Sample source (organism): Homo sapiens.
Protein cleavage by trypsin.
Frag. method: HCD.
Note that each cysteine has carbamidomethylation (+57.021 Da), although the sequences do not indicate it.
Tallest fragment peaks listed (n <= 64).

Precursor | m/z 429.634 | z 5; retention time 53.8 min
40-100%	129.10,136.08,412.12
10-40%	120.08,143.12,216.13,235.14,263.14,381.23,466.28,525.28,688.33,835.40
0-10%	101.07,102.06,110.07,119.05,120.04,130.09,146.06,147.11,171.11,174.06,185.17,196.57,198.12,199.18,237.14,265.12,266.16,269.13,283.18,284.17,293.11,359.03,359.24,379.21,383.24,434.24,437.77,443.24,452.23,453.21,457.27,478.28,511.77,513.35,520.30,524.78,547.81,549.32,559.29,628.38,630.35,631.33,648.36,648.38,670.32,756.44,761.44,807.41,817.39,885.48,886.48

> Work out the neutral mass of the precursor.
The value is 2143.134 Da, the product of (m/z − 1.00728) and 5.

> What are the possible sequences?
SKPGKFEEFYGLLQHVHK (very strong)

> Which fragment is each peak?
Q immonium at 101.07, E immonium at 102.06, H immonium at 110.07, F immonium at 120.08, y1-H2O at 129.10, y1-NH3 at 130.09, Y immonium at 136.08, int GL-CO at 143.12, y1 at 147.11, int GL at 171.11, b2-H2O at 198.12, b2 at 216.13, int HV at 237.14, y2-H2O at 266.16, int KPG at 283.18, y2 at 284.17, int LQH at 379.21, y6 2+ at 381.23, y3 at 383.24, y7 2+ at 437.77, b8 2+ at 452.23, y8 2+ at 466.28, int LQHV at 478.28, y4 at 520.30, y9 2+ at 547.81, int PGKFE at 559.29, y5-NH3 at 631.33, y5 at 648.36, int PGKFEE at 688.33, y6 at 761.44

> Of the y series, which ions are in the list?
y1, y2, y3, y4, y5, y6, y7, y8 and y9.